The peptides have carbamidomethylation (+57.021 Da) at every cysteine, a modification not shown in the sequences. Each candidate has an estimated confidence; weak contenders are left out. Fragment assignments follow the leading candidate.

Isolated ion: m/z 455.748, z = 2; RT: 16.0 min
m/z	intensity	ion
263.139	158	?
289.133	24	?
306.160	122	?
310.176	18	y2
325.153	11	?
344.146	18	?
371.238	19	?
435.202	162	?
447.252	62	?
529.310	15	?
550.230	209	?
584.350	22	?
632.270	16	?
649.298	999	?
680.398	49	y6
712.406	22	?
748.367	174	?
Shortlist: {"TESGLIYK": "fairly confident"}
PTMs: none | Explained intensity: 3% | Bonds covered: 2 of 7 | From protein: Peptidyl-prolyl cis-trans isomerase (MXAN_7110, Q1CWK0) | Protein positions: 130-137 | Species: Myxococcus xanthus | Residues whose order the peaks leave open: T1-E2, S3-I6, Y7-K8
Likely co-fragmented peptide: YVVDEMR (2+, m/z 456.22): b2 263.139, y2 306.160, y3 435.202, y4 550.230, y5 649.298, y6 748.367

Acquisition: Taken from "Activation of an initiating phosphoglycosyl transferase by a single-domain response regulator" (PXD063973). organism=Myxococcus xanthus DK 1622. Experimental condition: strain: DK1622 background; material: cells. The digest was prepared with trypsin. Instrument = Orbitrap Exploris 480; fragmentation = HCD.